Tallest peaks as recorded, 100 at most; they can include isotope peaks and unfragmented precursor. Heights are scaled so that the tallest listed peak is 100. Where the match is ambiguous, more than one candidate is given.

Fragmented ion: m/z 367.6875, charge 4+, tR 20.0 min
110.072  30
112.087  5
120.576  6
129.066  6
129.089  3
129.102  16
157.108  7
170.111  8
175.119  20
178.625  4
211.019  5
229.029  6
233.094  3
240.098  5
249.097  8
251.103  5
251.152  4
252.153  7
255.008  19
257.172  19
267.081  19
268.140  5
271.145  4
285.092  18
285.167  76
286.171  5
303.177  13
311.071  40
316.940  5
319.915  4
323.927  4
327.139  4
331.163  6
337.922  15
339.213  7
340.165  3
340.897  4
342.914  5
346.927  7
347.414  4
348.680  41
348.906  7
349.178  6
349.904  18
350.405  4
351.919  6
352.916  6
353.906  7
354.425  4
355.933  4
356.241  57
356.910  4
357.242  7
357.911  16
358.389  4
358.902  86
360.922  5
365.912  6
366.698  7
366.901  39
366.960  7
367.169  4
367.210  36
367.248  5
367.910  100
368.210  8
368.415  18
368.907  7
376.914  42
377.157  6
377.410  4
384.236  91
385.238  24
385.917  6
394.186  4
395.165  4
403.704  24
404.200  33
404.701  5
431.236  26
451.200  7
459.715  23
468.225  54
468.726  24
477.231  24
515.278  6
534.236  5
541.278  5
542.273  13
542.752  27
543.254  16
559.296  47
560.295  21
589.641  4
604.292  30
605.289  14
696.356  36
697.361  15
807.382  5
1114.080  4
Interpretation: RQVMEQHQQQR
Estimated confidence: confident, 99%
PTMs: none
Mass error: +3.3 ppm
Cleavages seen: 8 of 10
Measured neutral mass: 1466.721 Da
Fragment annotation: 110.072 = immonium H; 112.087 = immonium R-NH3; 157.108 = y1-H2O+; 175.119 = y1+; 257.172 = a2+; 268.140 = b2-NH3+; 285.167 = b2+; 286.171 = b2+ isotope; 303.177 = y2+; 340.165 = y5-NH3++; 348.680 = y5++; 349.178 = y5++ isotope; 356.241 = a3+; 357.242 = a3+ isotope; 377.157 = int. EQH-H2O; 384.236 = b3+; 385.238 = b3+ isotope; 394.186 = int. QHQ; 395.165 = int. EQH; 404.200 = y6-NH3++; 404.701 = y6-NH3++ isotope; 431.236 = y3+; 468.225 = y7-H2O++; 468.726 = y7-H2O++ isotope; 477.231 = y7++; 515.278 = b4+; 534.236 = y8-NH3++; 542.273 = y4-NH3+; 542.752 = y8++; 543.254 = y8++ isotope; 559.296 = y4+; 560.295 = y4+ isotope; 696.356 = y5+; 697.361 = y5+ isotope; 807.382 = y6-NH3+

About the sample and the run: The sample originates from Homo sapiens. Digest: trypsin. The technique used to fragment the peptides was HCD.